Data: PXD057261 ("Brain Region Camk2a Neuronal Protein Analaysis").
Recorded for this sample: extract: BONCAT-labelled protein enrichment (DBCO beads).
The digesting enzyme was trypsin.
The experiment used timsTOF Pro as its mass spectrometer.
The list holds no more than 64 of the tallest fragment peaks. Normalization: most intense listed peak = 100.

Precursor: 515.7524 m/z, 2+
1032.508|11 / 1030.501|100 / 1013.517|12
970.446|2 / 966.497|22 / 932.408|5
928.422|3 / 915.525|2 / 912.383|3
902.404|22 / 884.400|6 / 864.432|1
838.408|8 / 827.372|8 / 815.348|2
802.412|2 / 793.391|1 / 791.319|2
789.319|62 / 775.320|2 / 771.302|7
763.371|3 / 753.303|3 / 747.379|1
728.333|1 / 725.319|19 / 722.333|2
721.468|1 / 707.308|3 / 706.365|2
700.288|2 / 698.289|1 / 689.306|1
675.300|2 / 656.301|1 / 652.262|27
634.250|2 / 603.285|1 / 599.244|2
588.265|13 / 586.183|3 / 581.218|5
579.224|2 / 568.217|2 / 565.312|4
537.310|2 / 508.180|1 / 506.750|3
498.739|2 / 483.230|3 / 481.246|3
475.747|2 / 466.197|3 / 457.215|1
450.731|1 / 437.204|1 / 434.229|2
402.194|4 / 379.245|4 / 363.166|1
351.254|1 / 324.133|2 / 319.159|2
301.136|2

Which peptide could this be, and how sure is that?
KIHADM[Oxidation]DGK [0.99]

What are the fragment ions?
319.16 = y(3), 324.13 = int HAD, 351.25 = a(3), 379.25 = b(3), 466.20 = y(4), 506.75 = precursor-H2O++, 565.31 = b(5), 581.22 = y(5), 588.27 = y(6)-CH4SO, 634.25 = y(6)-H2O, 652.26 = y(6), 725.32 = y(7)-CH4SO, 763.37 = b(7)-CH4SO, 771.30 = y(7)-H2O, 789.32 = y(7), 827.37 = b(7), 838.41 = y(8)-CH4SO, 884.40 = b(8), 902.40 = y(8), 1030.50 = precursor